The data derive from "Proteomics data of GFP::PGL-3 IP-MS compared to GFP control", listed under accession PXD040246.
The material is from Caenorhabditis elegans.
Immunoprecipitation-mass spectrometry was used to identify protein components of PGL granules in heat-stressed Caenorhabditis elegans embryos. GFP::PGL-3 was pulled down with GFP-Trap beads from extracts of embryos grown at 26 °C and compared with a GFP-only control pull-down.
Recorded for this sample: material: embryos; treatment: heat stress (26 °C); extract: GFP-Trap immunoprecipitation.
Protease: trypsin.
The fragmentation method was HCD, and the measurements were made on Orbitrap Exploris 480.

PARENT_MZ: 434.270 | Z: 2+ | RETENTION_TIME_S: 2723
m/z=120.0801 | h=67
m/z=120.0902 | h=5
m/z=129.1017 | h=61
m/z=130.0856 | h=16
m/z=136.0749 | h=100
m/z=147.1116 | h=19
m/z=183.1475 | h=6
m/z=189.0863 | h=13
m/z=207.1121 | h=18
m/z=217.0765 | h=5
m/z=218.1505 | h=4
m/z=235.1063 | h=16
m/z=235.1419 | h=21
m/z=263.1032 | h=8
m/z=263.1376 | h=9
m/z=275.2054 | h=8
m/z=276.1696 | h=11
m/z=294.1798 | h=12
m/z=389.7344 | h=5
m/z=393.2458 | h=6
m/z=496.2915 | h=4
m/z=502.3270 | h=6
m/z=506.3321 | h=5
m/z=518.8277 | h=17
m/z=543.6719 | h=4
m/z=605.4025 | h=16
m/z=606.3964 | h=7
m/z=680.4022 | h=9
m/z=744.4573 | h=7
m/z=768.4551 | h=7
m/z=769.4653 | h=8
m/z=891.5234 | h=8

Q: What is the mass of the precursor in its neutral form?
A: Neutral mass = 2 × (m/z − 1.00728) = 866.525 Da.

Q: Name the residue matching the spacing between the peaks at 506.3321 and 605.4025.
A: Observed 99.0704, residue mass 99.0684, matched to valine (V).

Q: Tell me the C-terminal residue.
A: Lysine (K).

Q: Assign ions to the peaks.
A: 120.08: Imm-F; 129.10: y1-H2O; 130.09: y1-NH3; 136.07: Imm-Y; 147.11: y1; 235.14: a2; 263.14: b2; 276.17: y2-H2O; 294.18: y2; 393.25: y3; 506.33: y4; 605.40: y5; 768.46: y6

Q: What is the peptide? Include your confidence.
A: VYVLVFK
How sure: high

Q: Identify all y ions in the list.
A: y1, y2, y3, y4, y5 and y6.

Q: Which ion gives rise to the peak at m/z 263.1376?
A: The peak at m/z 263.1376 is b2: the first 2 residues (VY), charge 1+.